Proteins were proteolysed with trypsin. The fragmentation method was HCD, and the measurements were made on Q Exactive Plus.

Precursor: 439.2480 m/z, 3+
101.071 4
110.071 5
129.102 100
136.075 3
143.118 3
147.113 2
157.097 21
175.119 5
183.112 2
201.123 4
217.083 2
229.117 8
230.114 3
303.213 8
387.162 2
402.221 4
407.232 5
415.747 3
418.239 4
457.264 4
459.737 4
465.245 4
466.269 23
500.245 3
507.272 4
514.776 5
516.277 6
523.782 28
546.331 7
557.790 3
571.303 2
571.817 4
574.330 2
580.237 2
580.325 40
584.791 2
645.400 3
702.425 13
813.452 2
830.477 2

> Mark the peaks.
  129.102 a2
  580.325 y10++
  523.782 y9++
  466.269 y8++
  157.097 b2
  702.425 y6
  229.117 int(LD)
  303.213 y2
  546.331 y4
  514.776 y9-H2O++
  407.232 y7-NH3++
  571.817 y10-NH3++
  418.239 y3
  101.071 immonium Q
  201.123 int(LD-CO)
  457.264 y8-H2O++
  507.272 b10++
  230.114 int(TQ)
  645.400 y5
  415.747 y7++
  830.477 y7
  217.083 int(DT)
  813.452 y7-NH3
  147.113 y1

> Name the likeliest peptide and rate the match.
GVLDTQGVKDRK
Posterior probability: 0.99

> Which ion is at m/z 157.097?
The ion b2 gives the peak at m/z 157.097; it corresponds to the first 2 residues (GV), charge 1+.

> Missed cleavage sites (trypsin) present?
No cut occurred after K9 and R11, so the count is 2.